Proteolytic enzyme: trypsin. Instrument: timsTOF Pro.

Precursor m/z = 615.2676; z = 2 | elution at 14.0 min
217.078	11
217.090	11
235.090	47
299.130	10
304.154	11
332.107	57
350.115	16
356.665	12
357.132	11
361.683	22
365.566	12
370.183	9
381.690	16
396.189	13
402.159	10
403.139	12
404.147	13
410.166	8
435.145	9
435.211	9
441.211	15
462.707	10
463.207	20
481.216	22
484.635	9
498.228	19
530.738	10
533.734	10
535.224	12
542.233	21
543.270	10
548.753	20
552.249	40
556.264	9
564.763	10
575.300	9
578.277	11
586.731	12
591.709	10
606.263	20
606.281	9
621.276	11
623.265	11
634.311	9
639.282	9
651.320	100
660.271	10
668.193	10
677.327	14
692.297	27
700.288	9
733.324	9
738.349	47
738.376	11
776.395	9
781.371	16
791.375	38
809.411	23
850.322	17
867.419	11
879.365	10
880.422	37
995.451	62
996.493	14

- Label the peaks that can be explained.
  y2 +TD = 235.090, y3 +D = 350.115, b5 = 481.216, b6 +A = 552.249, b7 +V = 651.320, b8 +S = 738.349, b10 +AA = 880.422, b11 +D = 995.451, b11^2 = 498.228, b12^2 +T = 548.753, y2-H2O = 217.078, y3-H2O = 332.107, y4-H2O = 403.139, y7-H2O = 660.271, y11-H2O^2 = 542.233, b5-H2O = 463.207, b6-NH3 = 535.224, b9-H2O = 791.375, b9-H2O^2 = 396.189, parent-H2O^2 = 606.263

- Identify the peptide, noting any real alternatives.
  1) GAHSQAVSAADTD [99%]

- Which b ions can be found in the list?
  b5, b6, b7, b8, b10, b11 and b12.

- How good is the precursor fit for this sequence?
  The deviation from the calculated m/z of 615.2733 is -9.2 ppm.

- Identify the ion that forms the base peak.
  The annotation at m/z 651.320 is b7, which stands for the first 7 residues (GAHSQAV), charge 1+.

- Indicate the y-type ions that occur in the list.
  y2 and y3.